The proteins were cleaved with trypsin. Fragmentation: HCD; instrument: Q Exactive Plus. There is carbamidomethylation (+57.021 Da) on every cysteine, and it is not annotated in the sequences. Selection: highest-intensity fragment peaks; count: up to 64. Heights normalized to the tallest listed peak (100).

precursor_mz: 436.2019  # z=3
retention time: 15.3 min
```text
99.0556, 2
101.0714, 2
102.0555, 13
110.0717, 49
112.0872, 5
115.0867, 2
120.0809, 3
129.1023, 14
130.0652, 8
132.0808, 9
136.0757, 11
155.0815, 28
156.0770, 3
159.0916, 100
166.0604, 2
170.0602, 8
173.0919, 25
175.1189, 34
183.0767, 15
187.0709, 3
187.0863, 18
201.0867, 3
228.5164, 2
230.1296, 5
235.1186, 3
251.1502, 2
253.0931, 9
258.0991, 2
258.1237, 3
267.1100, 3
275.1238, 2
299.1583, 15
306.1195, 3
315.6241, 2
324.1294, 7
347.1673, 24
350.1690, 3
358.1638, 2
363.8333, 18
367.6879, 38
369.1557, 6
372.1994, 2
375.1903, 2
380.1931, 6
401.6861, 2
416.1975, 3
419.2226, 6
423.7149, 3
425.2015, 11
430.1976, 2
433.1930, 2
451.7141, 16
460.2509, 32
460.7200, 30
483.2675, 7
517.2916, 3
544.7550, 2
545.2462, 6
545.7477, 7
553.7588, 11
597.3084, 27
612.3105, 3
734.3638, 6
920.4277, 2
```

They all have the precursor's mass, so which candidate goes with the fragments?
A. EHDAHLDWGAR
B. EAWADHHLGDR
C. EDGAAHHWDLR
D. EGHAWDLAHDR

B.

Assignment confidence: 99%
Peak annotations: 159.09 (immonium W) | 110.07 (immonium H) | 367.69 (y6 2+) | 175.12 (y1) | 460.25 (y4) | 460.72 (y8 2+) | 597.31 (y5) | 173.09 (a2) | 347.17 (y3) | 451.71 (y8-H2O 2+) | 299.16 (y5 2+) | 183.08 (b2-H2O) | 102.06 (a1) | 425.20 (y7 2+) | 553.76 (y9 2+) | 253.09 (int(DH)) | 324.13 (int(ADH)) | 545.75 (y9-NH3 2+ isotope) | 734.36 (y6) | 369.16 (b3-H2O) | 545.25 (y9-NH3 2+) | 112.09 (immonium R-NH3) | 230.13 (int(AW-CO)) | 258.12 (int(AW)) | 416.20 (y7-H2O 2+) | 187.07 (int(AD)) | 201.09 (b2) | 275.12 (int(HH)) | 920.43 (y8) | 251.15 (int(HL)) | 544.76 (y9-H2O 2+) | 430.20 (prec-H2O 3+)